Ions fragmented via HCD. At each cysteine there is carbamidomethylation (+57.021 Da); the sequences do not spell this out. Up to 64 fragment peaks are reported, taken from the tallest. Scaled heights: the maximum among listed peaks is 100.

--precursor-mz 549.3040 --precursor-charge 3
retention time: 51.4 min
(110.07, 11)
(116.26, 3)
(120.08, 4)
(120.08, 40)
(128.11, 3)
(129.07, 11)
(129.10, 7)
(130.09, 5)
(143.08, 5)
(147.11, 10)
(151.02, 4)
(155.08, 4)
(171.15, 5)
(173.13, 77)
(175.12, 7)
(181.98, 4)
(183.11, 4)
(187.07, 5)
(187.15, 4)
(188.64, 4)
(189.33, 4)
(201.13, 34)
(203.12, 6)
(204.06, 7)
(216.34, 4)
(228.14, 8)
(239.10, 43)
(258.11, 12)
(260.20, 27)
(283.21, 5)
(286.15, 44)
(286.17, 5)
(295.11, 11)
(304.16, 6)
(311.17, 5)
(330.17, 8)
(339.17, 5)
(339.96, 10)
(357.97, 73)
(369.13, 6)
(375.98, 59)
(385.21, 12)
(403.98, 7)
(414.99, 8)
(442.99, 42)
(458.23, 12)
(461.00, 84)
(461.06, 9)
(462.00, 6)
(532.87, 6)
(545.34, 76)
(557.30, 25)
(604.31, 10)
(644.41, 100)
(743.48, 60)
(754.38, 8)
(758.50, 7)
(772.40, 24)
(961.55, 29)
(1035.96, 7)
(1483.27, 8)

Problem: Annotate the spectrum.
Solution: y1 147.11; y2 260.20; y5 545.34; y6 644.41; y7 743.48; y9 961.55; b2 201.13; b3 330.17; b4 458.23; b5 557.30; b7 772.40; y1-H2O 129.10; y1-NH3 130.09; b2-H2O 183.11; b7-H2O 754.38; a2 173.13; GE internal 187.07; QV internal 228.14; EQ internal 258.11; VGE internal 286.15; VVGE internal 385.21

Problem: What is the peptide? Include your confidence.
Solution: SLEQVQSMVVGEVLK
Assignment confidence: 99%

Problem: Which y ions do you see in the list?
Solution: y1, y2, y5, y6, y7 and y9.

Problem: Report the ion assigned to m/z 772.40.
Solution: m/z 772.40, ion b7, the first 7 residues (SLEQVQS), charge 1+.

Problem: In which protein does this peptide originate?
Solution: SAM pointed domain-containing Ets transcription factor (SPDEF, O95238), residues 118 to 132.

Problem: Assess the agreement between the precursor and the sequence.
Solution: The theoretical value, m/z 549.2992, yields a relative error of +8.8 ppm.